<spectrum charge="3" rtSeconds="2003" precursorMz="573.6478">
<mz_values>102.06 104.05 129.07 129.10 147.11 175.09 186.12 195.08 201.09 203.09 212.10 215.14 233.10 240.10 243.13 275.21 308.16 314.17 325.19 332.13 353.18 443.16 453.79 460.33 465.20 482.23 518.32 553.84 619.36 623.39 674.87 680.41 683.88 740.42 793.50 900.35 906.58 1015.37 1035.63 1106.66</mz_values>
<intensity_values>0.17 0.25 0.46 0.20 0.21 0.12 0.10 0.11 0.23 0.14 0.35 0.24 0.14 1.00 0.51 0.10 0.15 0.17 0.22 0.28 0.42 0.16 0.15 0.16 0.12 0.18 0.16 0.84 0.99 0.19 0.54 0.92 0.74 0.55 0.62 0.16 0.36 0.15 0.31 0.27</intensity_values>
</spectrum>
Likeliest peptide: [Gln->pyro-Glu]-QQLEMAELLGYGKKK
Probability correct: 99%
Also possible: none found
Molecular formula: C77H127N19O23S
Explained intensity: 90%
Source protein: YfdX protein (C3Y92_06060, A0A4P6HNT1)
Position in protein: 244-258
Order not shown by the fragments: Q1-Q2, G12-K13
Fragment assignments:
147.11 y1
275.21 y2
460.33 y4
623.39 y5
680.41 y6
793.50 y7
906.58 y8
453.79 y8++
1035.63 y9
518.32 y9++
1106.66 y10
553.84 y10++
619.36 y11++
683.88 y12++
740.42 y13++
240.10 b2
353.18 b3
482.23 b4
129.10 y1-H2O
674.87 y12-H2O++
465.20 b4-NH3
212.10 a2
325.19 a3
175.09 int(MA-CO)
186.12 int(GK)
201.09 int(AE)
203.09 int(MA)
215.14 int(LE-CO)
243.13 int(LE)
314.17 int(AEL)
332.13 int(EMA)
102.06 imm. E
104.05 imm. M

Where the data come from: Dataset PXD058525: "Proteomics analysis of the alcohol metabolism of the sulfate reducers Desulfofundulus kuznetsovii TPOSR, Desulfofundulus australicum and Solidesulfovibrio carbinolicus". Conditions of this sample: material: cells; genotype: wild type; treatment: electron donor: ethanol; dose: 20 mM; medium: sulfate basal medium with cobalt and vitamin B12; time: mid-exponential phase. Proteolysis was carried out with trypsin. Data were collected with HCD fragmentation on Orbitrap Exploris 480.